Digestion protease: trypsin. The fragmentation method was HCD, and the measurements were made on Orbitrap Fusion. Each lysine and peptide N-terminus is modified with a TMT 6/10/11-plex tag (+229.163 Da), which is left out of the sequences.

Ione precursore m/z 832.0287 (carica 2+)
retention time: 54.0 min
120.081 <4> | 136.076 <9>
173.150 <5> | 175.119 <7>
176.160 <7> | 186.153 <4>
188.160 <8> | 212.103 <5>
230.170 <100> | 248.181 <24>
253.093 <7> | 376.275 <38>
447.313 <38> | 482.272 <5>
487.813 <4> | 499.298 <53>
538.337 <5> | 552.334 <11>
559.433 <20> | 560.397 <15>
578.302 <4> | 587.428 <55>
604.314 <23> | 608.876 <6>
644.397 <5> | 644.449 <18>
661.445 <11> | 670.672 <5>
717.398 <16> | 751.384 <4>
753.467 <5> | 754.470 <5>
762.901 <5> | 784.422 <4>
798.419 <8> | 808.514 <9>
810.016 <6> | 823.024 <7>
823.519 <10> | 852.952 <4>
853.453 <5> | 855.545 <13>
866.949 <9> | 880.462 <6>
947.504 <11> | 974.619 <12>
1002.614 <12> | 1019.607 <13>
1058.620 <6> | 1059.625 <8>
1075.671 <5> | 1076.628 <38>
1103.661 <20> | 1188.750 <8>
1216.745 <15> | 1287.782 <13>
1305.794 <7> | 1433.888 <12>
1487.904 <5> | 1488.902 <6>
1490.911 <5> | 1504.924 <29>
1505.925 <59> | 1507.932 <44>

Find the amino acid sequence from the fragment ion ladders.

Precursor: m/z 832.0287; charge: 2+; neutral mass: 1662.043 Da.

Stepping through the y ions from the C-terminus, beginning from water plus a proton (19.018):
y1 376.275: +357.257 = K(+229.16)
y2 447.313: +71.038 = A
y3 560.397: +113.084 = L/I
y4 661.445: +101.048 = T
y5 808.514: +147.069 = F
y7 1019.607: +211.093 = possibly N + P
y8 1076.628: +57.021 = G
Last y ion to MH+: 586.42 = K(+229.16) with the terminal +229.16

b series read N-terminus first; origin at a proton (1.007):
b1 587.428: +586.421 = K(+229.16) with the terminal +229.16
b2 644.449: +57.021 = G
b4 855.545: +211.096 = possibly N + P
b5 1002.614: +147.069 = F
b6 1103.661: +101.047 = T
b7 1216.745: +113.084 = L/I
b8 1287.782: +71.037 = A
Final b -> MH+ less water: 357.26 = K(+229.16)

The steps fix KG[211.096 Da]FTLAK, where a mass stands for residues that they leave open. L is written for L/I.

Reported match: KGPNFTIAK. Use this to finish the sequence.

Gap 211.096 -> PN (211.096)
Total: 1662.044 Da calculated, 1662.043 Da from the precursor.

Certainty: firm, 99%
What each peak is: 120.081: imm(F), 212.103: int PN, 230.170: cleaved tag, 376.275: y1, 447.313: y2, 552.334: b6²⁺, 559.433: a1, 560.397: y3, 587.428: b1, 608.876: b7²⁺, 644.397: b8²⁺, 644.449: b2, 661.445: y4, 808.514: y5, 823.024: precursor-H2O²⁺, 823.519: precursor-NH3²⁺, 855.545: b4, 974.619: a5, 1002.614: b5, 1019.607: y7, 1058.620: y8-H2O, 1059.625: y8-H2O+i, 1075.671: a6, 1076.628: y8, 1103.661: b6, 1188.750: a7, 1216.745: b7, 1287.782: b8